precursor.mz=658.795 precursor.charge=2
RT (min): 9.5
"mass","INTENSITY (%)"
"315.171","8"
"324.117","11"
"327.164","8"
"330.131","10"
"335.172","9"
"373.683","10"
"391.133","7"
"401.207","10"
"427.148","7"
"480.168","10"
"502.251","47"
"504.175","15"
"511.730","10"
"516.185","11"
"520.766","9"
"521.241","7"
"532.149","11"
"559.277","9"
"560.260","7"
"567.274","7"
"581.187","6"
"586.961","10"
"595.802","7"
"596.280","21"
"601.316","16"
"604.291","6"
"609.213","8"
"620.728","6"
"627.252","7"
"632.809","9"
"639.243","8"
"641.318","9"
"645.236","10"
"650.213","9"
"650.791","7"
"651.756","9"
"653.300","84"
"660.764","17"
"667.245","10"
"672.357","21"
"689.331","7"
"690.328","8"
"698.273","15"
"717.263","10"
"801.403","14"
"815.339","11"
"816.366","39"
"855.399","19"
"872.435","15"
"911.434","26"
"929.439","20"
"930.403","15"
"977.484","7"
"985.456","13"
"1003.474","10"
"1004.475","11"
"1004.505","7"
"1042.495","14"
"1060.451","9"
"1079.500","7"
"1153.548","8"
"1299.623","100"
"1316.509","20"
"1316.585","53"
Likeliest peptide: EGEEAEAVPEEK
Confidence: 90%
Modified residues: none; Formula: C54H85N13O25; Matched intensity: 27%; Backbone bonds with an ion: 5 of 11; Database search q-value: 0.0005
Explained peaks:
| m/z | ion |
|---|---|
| 502.251 | y4 |
| 601.316 | y5 |
| 672.357 | y6 |
| 801.403 | y7 |
| 401.207 | y7^2+ |
| 872.435 | y8 |
| 516.185 | b5 |
| 645.236 | b6 |
| 815.339 | b8 |
| 855.399 | y8-17 |
| 427.148 | b4-18 |
| 698.273 | b7-18 |
| 1316.585 | prec |
| 330.131 | internal EEA |

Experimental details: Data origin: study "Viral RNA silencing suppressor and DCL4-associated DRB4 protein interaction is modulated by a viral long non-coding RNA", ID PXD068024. The sample under study is from Nicotiana benthamiana. Conditions of this sample: material: leaf; treatment: TurboID-EYFP-p14 (bait); extract: streptavidin enrichment of biotinylated proteins; dose: 200 µM biotin; time: 40 h post-infiltration plus 6 h biotin; method: timsTOF Pro 2, DDA. Cleavage enzyme: trypsin.